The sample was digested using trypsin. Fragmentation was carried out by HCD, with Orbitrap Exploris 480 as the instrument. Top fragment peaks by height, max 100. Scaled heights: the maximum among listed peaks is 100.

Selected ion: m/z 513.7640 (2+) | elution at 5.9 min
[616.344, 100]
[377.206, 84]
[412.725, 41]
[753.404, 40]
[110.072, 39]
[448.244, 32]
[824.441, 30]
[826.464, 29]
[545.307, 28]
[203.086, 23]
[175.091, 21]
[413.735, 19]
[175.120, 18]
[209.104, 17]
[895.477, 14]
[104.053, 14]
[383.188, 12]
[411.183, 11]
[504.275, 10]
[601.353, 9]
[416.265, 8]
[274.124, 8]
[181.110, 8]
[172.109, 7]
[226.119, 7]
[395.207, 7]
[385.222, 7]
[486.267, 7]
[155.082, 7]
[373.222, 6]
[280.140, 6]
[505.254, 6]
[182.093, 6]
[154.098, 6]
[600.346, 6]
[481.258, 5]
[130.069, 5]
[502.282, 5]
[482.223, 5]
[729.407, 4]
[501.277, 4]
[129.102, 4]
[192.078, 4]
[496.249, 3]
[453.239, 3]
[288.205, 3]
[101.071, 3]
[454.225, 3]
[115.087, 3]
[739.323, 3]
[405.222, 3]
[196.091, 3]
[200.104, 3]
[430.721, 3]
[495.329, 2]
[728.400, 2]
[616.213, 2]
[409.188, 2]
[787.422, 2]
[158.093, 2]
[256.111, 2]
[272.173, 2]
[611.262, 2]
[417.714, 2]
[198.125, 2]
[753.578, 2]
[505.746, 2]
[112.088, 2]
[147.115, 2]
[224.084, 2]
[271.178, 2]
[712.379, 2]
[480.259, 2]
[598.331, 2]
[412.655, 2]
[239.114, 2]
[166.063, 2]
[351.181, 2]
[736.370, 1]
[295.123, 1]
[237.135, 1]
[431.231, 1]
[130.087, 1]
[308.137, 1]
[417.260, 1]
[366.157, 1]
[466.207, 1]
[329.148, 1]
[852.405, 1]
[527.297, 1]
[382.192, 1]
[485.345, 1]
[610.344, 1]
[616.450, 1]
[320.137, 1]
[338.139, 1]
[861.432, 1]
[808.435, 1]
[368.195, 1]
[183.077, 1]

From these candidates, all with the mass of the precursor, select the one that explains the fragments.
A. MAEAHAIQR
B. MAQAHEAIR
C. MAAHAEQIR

C. Counting the matched b and y ions gives 9 for A, 9 for B and 18 for C.

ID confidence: very high
Peaks accounted for: y1 (175.120), y2 (288.205), y3 (416.265), y4 (545.307), y5 (616.344), y6 (753.404), y6++ (377.206), y7 (824.441), y7++ (412.725), y8 (895.477), y8++ (448.244), b2 (203.086), b3 (274.124), b4 (411.183), b5 (482.223), b6 (611.262), b7 (739.323), b8 (852.405), y1-NH3 (158.093), y2-NH3 (271.178), y4-H2O (527.297), y5-H2O (598.331), b3-H2O (256.111), a2 (175.091), a4 (383.188), a5 (454.225), prec-NH3++ (505.254), internal AH-CO (181.110), internal AH (209.104), internal AAH (280.140), internal AEQ (329.148), internal AAHA (351.181), internal AHAE (409.188), internal HAEQ (466.207), imm. Q (101.071), imm. M (104.053), imm. H (110.072), imm. R-NH3 (112.088)